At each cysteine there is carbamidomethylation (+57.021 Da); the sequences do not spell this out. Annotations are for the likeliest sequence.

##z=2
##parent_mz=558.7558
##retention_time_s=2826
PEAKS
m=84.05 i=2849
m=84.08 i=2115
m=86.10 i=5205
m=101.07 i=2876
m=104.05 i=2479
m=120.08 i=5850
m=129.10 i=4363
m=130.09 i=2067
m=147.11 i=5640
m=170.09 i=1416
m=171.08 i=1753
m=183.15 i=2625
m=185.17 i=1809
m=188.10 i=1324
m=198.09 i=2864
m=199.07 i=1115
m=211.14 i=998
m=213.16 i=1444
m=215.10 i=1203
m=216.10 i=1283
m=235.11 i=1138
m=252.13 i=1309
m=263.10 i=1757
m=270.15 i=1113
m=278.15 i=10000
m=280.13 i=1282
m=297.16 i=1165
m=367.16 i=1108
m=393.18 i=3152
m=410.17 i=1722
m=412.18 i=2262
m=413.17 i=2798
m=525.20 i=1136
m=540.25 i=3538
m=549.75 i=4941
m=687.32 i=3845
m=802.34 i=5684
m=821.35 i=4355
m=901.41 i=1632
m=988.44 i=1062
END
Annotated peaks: 147.11 (y1), 278.15 (y2), 393.18 (y3), 540.25 (y4), 687.32 (y5), 802.34 (y6), 901.41 (y7), 988.44 (y8), 216.10 (b2), 129.10 (y1-H2O), 130.09 (y1-NH3), 198.09 (b2-H2O), 199.07 (b2-NH3), 297.16 (b3-H2O), 412.18 (b4-H2O), 413.17 (b4-NH3), 821.35 (b7-H2O), 101.07 (a1), 188.10 (a2), 549.75 (p-H2O²⁺), 215.10 (VD internal), 235.11 (DF-CO internal), 263.10 (DF internal), 410.17 (DFF internal), 525.20 (DFFD internal), 84.05 (immonium Q-NH3), 84.08 (immonium K-NH3), 104.05 (immonium M), 120.08 (immonium F)
Candidate: QSVDFFDMK (99%)
Elemental formula: C50H73N11O16S | Calculated mass: 1115.4957 Da | Matched intensity: 81% | Species: Photorhabdus laumondii | Measured neutral mass: 1115.497 Da | Residues whose order the peaks leave open: none

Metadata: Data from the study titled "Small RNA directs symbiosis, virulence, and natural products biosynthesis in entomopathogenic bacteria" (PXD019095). Species sampled: Photorhabdus laumondii. Digestion of the proteins employed trypsin. The measurements were made on Q Exactive.